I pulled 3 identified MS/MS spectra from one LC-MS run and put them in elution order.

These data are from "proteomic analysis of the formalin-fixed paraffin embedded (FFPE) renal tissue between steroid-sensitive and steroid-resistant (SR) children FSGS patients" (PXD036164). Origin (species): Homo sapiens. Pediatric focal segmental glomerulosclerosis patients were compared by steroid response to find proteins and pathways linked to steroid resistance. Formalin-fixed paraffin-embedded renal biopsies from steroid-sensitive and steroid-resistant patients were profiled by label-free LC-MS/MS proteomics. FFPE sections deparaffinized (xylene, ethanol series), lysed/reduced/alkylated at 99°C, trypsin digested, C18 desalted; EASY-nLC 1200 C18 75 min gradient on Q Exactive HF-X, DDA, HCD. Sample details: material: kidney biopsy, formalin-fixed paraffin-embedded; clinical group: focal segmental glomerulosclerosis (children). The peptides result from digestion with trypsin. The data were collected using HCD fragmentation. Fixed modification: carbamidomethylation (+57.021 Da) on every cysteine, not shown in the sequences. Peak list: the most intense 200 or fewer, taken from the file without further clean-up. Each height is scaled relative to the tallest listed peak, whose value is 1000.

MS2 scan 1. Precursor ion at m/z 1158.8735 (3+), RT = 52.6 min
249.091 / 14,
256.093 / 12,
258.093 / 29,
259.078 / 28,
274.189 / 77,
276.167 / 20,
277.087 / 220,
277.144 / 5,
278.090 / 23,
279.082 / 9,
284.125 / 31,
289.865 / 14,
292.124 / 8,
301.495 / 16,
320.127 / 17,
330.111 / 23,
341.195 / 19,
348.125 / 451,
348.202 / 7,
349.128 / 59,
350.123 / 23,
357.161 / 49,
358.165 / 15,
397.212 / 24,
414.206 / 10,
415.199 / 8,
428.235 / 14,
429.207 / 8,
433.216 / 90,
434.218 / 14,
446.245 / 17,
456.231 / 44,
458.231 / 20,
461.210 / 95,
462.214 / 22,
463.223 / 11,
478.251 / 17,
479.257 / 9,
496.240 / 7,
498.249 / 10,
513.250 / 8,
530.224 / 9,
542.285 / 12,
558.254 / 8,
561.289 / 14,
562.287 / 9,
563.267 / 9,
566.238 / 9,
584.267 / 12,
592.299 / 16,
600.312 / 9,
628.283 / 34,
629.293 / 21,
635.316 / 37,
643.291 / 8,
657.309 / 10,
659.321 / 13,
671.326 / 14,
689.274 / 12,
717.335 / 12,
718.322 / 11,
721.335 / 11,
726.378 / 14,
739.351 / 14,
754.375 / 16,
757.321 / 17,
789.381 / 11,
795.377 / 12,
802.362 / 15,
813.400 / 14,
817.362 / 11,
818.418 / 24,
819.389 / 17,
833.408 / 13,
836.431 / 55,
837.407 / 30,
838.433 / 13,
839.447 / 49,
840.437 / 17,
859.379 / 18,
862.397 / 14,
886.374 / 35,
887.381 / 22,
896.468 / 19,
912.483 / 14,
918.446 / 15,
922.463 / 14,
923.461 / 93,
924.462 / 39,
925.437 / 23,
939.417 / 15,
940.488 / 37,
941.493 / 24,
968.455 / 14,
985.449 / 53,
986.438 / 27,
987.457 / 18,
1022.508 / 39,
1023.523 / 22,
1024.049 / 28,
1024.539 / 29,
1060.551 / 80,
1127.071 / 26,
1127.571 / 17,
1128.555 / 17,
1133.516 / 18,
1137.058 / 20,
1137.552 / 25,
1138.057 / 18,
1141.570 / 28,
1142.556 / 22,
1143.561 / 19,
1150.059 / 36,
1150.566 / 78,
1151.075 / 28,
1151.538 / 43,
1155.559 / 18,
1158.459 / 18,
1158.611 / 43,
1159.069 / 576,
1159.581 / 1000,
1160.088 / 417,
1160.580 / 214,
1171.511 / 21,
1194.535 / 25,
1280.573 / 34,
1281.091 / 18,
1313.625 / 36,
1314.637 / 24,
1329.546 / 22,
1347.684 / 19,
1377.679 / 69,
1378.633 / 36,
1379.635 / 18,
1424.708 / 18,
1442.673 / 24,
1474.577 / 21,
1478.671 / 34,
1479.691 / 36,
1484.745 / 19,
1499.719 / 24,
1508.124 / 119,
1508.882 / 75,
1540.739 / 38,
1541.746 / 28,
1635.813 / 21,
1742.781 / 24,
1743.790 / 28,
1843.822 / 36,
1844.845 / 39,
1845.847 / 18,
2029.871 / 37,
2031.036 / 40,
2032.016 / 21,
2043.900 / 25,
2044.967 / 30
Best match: M[+15.9949]EAIPCVVGDEEVWTSDVQYQVSPFNHGHK [high, 90%]
Marked peaks: 348.13 (b3), 277.09 (b2), 461.21 (b4), 923.46 (y8), 433.22 (a4), 1150.57 (y10), 349.13 (b3 isotope), 836.43 (y7), 357.16 (internal-PCV), 456.23 (internal-PCVV), 1022.51 (y9), 924.46 (y8 isotope), 1540.74 (y13), 1313.63 (y11), 284.13 (b3-CH4SO), 1541.75 (y13 isotope), 259.08 (b2-H2O), 397.21 (b4-CH4SO), 1314.64 (y11 isotope), 278.09 (b2 isotope), 330.11 (b3-H2O), 462.21 (b4 isotope), 341.20 (y3), 478.25 (y4), 819.39 (y7-NH3), 320.13 (a3), 592.30 (y5), 358.17 (internal-EEV), 249.09 (a2), 434.22 (a4 isotope), 739.35 (y6), 817.36 (b7), 479.26 (y4 isotope), 415.20 (internal-EVW), 513.25 (internal-PCVVG), 558.25 (b5)

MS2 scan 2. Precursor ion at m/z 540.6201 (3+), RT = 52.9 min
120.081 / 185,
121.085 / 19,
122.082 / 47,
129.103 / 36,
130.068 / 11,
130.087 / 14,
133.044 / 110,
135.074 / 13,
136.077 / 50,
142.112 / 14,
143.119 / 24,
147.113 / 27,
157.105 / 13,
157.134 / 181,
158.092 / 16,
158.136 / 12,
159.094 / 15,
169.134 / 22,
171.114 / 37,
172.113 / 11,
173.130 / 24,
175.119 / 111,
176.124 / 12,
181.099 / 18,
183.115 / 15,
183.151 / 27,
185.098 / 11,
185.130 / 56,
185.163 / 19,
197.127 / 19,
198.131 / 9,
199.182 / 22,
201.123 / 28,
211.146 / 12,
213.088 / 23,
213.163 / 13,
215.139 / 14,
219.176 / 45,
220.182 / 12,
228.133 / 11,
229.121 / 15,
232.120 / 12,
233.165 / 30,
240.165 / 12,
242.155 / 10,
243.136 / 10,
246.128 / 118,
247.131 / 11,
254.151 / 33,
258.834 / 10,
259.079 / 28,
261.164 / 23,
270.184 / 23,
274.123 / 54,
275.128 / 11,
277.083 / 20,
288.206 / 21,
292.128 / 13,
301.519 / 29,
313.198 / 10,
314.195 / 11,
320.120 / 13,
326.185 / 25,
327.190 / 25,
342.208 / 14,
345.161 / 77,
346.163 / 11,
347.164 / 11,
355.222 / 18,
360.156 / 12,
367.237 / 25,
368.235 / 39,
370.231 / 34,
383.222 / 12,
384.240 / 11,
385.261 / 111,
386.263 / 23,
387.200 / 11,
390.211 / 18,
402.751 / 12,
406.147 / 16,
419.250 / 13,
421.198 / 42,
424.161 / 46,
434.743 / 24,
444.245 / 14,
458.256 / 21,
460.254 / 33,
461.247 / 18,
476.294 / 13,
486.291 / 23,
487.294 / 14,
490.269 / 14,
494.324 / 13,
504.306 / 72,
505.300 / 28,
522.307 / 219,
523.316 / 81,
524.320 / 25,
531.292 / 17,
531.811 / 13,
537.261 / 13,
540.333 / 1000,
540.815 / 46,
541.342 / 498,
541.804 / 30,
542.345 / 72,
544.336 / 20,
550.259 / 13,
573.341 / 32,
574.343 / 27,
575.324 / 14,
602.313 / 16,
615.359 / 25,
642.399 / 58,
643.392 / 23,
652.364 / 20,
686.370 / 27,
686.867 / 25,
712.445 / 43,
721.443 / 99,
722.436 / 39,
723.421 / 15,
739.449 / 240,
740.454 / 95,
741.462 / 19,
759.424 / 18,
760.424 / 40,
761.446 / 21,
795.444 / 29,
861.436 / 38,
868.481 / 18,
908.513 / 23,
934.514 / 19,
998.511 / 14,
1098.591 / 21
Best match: ALCLFEM[+15.9949]PTGVPLR [very high, 99%]
Marked peaks: 739.45 (y7), 120.08 (immonium F), 157.13 (a2), 175.12 (y1), 385.26 (y3), 133.04 (immonium C(cam)), 721.44 (y7-H2O), 740.45 (y7 isotope), 345.16 (b3), 642.40 (y6), 185.13 (b2), 368.24 (y3-NH3), 722.44 (y7-NH3), 370.23 (y7^2), 254.15 (internal-GVP), 367.24 (internal-GVPL), 434.74 (y8-H2O^2), 386.26 (y3 isotope), 288.21 (y2), 121.09 (immonium F isotope), 741.46 (y7 2nd isotope), 868.48 (y8-H2O), 158.09 (y1-NH3), 998.51 (y9-NH3), 176.12 (y1 isotope), 158.14 (a2 isotope), 346.16 (b3 isotope)

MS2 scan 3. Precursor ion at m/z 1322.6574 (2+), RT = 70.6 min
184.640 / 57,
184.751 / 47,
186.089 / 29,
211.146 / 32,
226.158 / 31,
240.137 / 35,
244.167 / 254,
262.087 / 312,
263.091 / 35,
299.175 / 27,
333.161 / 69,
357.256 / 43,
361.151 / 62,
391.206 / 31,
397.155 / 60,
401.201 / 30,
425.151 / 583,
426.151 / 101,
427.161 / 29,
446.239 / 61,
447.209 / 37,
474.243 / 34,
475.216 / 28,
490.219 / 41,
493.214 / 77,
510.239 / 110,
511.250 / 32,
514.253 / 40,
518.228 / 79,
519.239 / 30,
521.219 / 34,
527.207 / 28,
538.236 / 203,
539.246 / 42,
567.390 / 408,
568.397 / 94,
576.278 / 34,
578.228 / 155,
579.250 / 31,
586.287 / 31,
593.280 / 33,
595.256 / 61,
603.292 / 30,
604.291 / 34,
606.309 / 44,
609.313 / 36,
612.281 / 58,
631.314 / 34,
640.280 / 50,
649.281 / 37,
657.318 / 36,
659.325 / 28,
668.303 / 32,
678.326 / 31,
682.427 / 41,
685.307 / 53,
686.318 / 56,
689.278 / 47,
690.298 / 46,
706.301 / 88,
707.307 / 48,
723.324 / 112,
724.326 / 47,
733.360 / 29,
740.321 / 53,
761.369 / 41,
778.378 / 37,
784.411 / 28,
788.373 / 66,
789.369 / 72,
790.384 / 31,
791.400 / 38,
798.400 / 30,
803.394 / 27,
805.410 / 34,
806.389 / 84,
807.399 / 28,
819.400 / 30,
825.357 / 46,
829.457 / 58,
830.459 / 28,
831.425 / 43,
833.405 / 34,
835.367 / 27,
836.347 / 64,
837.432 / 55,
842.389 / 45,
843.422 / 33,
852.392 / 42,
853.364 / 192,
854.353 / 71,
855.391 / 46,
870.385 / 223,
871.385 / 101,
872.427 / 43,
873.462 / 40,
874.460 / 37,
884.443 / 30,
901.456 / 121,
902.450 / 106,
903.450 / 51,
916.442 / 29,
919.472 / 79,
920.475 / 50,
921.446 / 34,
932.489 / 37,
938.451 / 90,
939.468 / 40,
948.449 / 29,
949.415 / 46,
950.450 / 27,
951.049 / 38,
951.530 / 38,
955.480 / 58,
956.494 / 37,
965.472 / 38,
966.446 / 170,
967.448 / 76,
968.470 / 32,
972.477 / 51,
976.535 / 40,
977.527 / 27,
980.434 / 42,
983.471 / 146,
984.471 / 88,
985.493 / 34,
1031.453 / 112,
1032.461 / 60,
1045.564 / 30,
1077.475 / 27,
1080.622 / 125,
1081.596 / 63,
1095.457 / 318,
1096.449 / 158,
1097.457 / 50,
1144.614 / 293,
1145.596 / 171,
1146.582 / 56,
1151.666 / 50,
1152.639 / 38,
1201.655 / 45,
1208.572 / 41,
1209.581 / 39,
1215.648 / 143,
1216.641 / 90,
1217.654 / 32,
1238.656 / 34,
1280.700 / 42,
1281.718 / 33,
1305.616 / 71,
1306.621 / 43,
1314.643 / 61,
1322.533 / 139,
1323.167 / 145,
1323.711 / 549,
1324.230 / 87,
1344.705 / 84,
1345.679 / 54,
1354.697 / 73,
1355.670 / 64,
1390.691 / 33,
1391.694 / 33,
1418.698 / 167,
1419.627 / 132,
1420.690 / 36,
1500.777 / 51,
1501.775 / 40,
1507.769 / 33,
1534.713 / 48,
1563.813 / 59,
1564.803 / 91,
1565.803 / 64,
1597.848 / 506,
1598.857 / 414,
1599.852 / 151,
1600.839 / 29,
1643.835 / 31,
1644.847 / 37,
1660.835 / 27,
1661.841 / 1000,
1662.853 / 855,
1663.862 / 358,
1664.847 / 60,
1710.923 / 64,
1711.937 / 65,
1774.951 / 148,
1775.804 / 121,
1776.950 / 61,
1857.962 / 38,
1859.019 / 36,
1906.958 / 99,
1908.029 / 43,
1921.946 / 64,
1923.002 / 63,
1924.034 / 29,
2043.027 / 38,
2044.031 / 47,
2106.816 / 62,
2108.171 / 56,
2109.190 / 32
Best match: M[+15.9949]NYIGQFLPGYEAPAFM[+15.9949]DPLLPK [very high, 99%]
Marked peaks: 1661.84 (y15), 1662.85 (y15 isotope), 425.15 (b3), 567.39 (y5), 1663.86 (y15 2nd isotope), 262.09 (b2), 1144.61 (y10), 244.17 (y2), 870.39 (b7), 538.24 (b4), 853.36 (b7-NH3), 966.45 (b8-NH3), 578.23 (b5-NH3), 1774.95 (y16), 983.47 (b8), 1215.65 (y11), 1080.62 (y10-CH4SO), 723.32 (b6), 510.24 (a4), 871.39 (b7 isotope), 426.15 (b3 isotope), 568.40 (y5 isotope), 1564.80 (y14), 1216.64 (y11 isotope), 984.47 (b8 isotope), 706.30 (b6-NH3), 806.39 (b7-CH4SO), 1344.71 (y12), 919.47 (b8-CH4SO), 518.23 (internal-PGYEA), 967.45 (b8-NH3 isotope), 1711.94 (y16-CH4SO isotope), 1710.92 (y16-CH4SO), 1565.80 (y14 isotope), 361.15 (b3-CH4SO), 595.26 (b5), 397.16 (a3), 829.46 (y7), 955.48 (a8), 1500.78 (y14-CH4SO), 920.48 (b8-CH4SO isotope), 707.31 (b6-NH3 isotope), 724.33 (b6 isotope), 842.39 (a7), 831.43 (y15^2), 357.26 (y3), 1280.70 (y12-CH4SO), 852.39 (b7-H2O), 682.43 (y6), 976.54 (y8), 1501.78 (y14-CH4SO isotope), 965.47 (b8-H2O), 1644.85 (y15-H2O isotope), 240.14 (internal-APA), 263.09 (b2 isotope), 521.22 (b4-NH3), 1507.77 (y13), 211.15 (internal-LP), 1217.65 (y11 2nd isotope), 1643.84 (y15-H2O), 226.16 (y2-H2O), 186.09 (internal-GQ), 807.40 (b7-CH4SO isotope), 830.46 (y7 isotope), 299.18 (internal-IGQ)